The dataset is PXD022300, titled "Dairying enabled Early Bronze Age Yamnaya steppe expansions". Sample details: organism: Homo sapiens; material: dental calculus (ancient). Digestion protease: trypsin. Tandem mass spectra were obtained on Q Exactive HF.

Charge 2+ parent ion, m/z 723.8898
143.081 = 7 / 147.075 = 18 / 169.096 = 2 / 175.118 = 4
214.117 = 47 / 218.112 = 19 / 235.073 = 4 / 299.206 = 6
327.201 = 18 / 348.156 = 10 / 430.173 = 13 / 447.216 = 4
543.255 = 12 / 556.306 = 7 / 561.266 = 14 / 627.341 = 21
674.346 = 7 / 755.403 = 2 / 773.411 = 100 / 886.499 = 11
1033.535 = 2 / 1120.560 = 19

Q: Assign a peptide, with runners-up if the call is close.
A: AAALSM(+15.99)IPTKTGAAQ - confident

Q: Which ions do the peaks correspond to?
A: b(2) = 143.081; y(1) = 147.075; b(3) = 214.117; y(2) = 218.112; SM(+15.99) internal = 235.073; a(4) = 299.206; b(4) = 327.201; LSM(+15.99) internal = 348.156; y(5) = 447.216; b(6)-H2O = 543.255; PTKTGA internal = 556.306; b(6) = 561.266; b(7) = 674.346; y(8)-H2O = 755.403; y(8) = 773.411; y(9) = 886.499; y(10) = 1033.535; y(11) = 1120.560

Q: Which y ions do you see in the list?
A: y1, y2, y5, y8, y9, y10 and y11.

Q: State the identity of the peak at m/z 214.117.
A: That's b(3) at m/z 214.117, in other words the first 3 residues (AAA), charge 1+.

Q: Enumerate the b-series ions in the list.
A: b2, b3, b4, b6 and b7.

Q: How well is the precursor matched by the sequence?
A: Calculated m/z 723.8847 implies an error of +7.1 ppm.